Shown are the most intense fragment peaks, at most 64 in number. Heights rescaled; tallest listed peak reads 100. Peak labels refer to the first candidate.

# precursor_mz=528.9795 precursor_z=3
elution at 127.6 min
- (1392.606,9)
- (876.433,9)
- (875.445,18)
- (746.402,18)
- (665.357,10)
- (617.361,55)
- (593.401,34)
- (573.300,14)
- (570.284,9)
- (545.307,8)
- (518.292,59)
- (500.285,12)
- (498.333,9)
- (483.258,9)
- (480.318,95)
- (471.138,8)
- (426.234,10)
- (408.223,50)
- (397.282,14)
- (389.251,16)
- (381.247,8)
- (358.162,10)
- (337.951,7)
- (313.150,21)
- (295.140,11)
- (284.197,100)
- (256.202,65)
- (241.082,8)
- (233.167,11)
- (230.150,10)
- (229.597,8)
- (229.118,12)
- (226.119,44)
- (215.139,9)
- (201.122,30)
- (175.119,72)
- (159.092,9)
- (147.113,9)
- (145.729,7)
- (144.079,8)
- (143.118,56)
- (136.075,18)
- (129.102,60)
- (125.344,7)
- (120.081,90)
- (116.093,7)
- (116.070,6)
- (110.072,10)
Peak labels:
- y1 +R, 175.119
- y3 +TL, 389.251
- y4 +E, 518.292
- y5 +V, 617.361
- y6 +E, 746.402
- y7 +E, 875.445
- b2 +[Carbamidomethyl]-IL, 284.197
- b3 +I, 397.282
- b4 +T, 498.333
- y4-H2O, 500.285
- b4-H2O, 480.318
- b5-H2O, 593.401
- a1, 143.118
- a2, 256.202
- int VE-CO, 201.122
- int IT, 215.139
- int VE, 229.118
- int VEE, 358.162
Peptide: [Carbamidomethyl]-ILITIVEEVETLR
Confidence: 0.70
Runners-up: none of these (0.30)
Precursor neutral mass: 1583.917 Da

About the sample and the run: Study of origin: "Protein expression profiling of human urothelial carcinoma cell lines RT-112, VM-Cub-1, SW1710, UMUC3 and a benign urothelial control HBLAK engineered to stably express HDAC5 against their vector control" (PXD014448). The sample was obtained from Homo sapiens. The sample: strain: VM-CUB-1; material: cultured cells; genotype: empty vector control; health: urothelial carcinoma; medium: DMEM GlutaMAX with 10% fetal calf serum. The proteins were cleaved with trypsin. Tandem mass spectra were obtained on Q Exactive by means of HCD fragmentation.